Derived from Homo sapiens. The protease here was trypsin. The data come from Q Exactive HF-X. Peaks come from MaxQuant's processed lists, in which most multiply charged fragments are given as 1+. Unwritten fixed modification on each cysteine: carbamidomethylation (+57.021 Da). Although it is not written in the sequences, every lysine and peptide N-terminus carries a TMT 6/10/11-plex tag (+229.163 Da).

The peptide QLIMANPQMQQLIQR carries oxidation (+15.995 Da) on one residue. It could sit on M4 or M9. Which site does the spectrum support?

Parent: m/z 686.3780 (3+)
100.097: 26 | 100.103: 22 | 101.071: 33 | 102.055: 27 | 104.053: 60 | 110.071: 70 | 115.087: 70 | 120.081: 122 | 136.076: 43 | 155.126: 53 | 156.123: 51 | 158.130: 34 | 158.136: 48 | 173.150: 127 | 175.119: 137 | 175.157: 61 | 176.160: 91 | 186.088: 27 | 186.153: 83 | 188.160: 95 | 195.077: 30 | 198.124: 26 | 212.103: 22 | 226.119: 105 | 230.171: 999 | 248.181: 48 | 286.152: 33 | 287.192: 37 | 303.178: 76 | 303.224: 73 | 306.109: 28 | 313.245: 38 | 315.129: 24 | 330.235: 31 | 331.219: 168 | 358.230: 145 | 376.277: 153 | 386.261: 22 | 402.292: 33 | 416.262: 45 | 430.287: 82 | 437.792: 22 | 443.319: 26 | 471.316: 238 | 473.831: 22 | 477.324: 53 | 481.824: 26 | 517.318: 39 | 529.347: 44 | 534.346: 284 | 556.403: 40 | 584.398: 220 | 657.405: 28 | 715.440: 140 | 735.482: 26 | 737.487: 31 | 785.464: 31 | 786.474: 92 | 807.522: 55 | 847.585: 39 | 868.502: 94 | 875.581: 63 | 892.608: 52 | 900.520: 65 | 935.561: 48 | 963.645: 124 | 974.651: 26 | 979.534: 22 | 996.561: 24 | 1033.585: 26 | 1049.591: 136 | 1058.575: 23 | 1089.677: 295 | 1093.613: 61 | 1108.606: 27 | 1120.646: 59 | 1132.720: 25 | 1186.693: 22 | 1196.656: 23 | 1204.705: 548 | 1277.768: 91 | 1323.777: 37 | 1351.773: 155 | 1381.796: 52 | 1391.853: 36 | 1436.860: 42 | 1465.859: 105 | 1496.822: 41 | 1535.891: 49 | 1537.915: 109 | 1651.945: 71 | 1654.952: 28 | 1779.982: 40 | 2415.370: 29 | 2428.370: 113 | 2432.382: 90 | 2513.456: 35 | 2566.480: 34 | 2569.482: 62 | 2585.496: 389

b4 at 715.440, b5 at 786.474 and b6 at 900.520 can be explained by M9 but not by M4. The site is M9, and the peptide is written QLIMANPQM[Oxidation]QQLIQR.

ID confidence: firm
Annotated peaks: 101.07 = Imm-Q | 104.05 = Imm-M | 175.12 = y1 | 230.17 = intact tag | 286.15 = y2-NH3 | 303.18 = y2 | 330.24 = a1 | 358.23 = b1 | 416.26 = y3 | 443.32 = a2 | 471.32 = b2 | 529.35 = y4 | 556.40 = a3 | 584.40 = b3 | 657.41 = y5 | 715.44 = b4 | 785.46 = y6 | 786.47 = b5 | 868.50 = y7-CH4SO | 900.52 = b6 | 996.56 = y8-CH4SO | 1093.61 = y9-CH4SO | 1108.61 = b8-NH3